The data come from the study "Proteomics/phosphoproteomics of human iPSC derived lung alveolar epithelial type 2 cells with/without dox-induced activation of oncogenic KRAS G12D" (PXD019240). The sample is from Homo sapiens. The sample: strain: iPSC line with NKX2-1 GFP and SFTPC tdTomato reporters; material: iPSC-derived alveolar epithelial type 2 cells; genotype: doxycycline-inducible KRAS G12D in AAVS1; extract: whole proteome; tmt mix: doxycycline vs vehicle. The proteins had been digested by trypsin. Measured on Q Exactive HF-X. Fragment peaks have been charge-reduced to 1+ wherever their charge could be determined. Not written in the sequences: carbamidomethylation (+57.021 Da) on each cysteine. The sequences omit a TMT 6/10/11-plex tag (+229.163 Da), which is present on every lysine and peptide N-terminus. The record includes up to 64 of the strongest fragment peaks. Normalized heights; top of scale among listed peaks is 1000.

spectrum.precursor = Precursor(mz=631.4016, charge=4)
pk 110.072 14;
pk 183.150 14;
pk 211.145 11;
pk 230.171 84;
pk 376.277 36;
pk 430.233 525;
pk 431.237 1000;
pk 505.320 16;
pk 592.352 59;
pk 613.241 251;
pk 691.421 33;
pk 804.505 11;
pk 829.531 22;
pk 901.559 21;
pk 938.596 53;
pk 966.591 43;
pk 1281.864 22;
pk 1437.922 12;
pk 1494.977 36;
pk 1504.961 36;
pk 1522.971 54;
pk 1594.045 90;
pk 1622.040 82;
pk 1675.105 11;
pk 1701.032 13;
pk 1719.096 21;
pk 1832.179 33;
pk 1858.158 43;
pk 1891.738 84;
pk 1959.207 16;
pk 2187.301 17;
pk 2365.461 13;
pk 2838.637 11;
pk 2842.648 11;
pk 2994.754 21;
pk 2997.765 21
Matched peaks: y1 +K at 376.277; y2 +E at 505.320; y3 +S at 592.352; y4 +V at 691.421; y5 +L at 804.505; y6 +P at 901.559; b5 at 1281.864; b8 +PGS at 1522.971; b9 +V at 1622.040; b10 +P at 1719.096; b11 +L at 1832.179; b8-H2O at 1504.961; a8 at 1494.977; a9 at 1594.045; imm. H at 110.072; tag ion at 230.171
Sequence: IKHSKPGSVPLVSEK
Probability: 99%
Alternative assignments: -
Modifications: only the fixed ones
Molecular formula: C104[13C]16H204N24[15N]4O29
Calculated monoisotopic mass: 2521.5767 Da
Matched intensity: 23%
Bond coverage: 8 of 14
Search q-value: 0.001
Source protein: DDB1- and CUL4-associated factor 13 (DCAF13, Q9NV06)
Residues: 422-436
Organism: Homo sapiens
Order not fixed by the main ion series: I1-K5, P6-S8